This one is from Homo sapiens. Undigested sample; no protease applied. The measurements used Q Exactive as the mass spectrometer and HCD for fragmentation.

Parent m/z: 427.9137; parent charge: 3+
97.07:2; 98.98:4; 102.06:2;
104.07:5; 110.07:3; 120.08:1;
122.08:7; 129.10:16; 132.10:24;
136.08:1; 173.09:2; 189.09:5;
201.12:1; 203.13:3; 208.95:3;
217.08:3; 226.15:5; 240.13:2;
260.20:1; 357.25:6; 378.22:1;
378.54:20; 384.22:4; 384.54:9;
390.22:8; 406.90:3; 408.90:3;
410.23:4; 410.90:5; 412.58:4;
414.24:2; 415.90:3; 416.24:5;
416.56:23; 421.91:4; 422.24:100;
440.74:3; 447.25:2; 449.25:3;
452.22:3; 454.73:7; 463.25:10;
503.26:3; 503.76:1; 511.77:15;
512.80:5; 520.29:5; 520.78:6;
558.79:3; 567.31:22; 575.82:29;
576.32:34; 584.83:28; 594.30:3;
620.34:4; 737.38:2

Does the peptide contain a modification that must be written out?
Nope.

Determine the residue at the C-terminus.
L/I, leucine or isoleucine.

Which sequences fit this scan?
KERPEREPKL
Posterior probability: 99%

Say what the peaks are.
422.24: precursor-NH3(3+)
575.82: b9(2+)
132.10: y1
567.31: b9-NH3(2+)
511.77: b8(2+)
463.25: b7(2+)
454.73: b7-NH3(2+)
357.25: y3
226.15: internal PK
512.80: y8(2+)
421.91: precursor-H2O(3+)
503.26: b8-NH3(2+)
102.06: immonium E
240.13: b2-H2O
414.24: b3
260.20: y2